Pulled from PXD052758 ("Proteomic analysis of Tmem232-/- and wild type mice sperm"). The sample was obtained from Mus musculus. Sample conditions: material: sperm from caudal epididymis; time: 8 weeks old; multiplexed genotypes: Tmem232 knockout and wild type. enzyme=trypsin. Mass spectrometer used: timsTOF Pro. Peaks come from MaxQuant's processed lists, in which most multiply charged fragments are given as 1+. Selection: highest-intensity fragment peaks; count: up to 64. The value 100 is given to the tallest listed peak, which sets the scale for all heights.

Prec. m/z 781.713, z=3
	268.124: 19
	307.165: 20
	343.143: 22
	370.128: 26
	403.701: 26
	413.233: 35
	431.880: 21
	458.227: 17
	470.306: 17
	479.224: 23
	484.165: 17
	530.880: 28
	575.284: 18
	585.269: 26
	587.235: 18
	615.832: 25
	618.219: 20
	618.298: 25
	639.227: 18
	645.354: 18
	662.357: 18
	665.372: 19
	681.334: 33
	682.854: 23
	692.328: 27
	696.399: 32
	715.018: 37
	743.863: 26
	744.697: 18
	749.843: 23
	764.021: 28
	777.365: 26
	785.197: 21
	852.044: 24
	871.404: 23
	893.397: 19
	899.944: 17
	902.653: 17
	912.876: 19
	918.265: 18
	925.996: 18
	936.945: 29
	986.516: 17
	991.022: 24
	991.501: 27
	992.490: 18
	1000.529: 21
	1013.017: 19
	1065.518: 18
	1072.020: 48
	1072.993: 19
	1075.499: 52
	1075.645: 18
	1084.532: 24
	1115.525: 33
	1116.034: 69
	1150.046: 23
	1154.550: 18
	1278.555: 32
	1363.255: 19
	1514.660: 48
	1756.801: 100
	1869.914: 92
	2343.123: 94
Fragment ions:
b3-H2O: 343.143
y4: 587.235
y17²⁺: 1072.020
y18²⁺: 1115.525
y18²⁺ 13C: 1116.034
y10: 1278.555
y12: 1514.660
y14: 1756.801
y15: 1869.914
parent: 2343.123
Peptide matches:
* LSC(cam)LIEIVHSDLFTQHDC(cam)R [high]
Calculated monoisotopic mass: 2342.1147 Da | Intensity explained: 31% | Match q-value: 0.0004 | Protein match: Dedicator of cytokinesis protein 1 (Dock1, Q8BUR4)